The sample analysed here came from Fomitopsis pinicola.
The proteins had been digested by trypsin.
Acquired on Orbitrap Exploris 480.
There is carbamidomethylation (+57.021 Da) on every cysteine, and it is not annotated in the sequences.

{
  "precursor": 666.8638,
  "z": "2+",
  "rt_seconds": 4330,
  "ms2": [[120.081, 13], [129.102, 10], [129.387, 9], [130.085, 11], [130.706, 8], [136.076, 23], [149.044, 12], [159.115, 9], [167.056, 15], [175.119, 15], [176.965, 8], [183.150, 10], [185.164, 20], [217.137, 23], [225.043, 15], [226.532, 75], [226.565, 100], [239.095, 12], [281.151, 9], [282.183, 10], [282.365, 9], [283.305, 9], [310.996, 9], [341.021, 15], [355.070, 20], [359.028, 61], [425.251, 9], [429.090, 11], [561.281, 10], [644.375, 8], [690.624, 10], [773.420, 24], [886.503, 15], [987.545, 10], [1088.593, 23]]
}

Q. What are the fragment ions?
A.
* 175.119 = y1
* 644.375 = y5
* 773.420 = y6
* 886.503 = y7
* 987.545 = y8
* 1088.593 = y9
* 217.137 = a2

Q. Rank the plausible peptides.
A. MLTTLEELNLR
Assignment confidence: 0.99
Other candidates: -

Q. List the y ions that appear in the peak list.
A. y1, y5, y6, y7, y8 and y9.

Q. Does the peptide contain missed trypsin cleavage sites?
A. No site was missed.

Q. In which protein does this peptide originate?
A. F-box domain-containing protein (DAEQUDRAFT_815668, A0A165KPT3, Daedalea quercina), residues 147 to 157 (not unique: other genes encoding it, 1).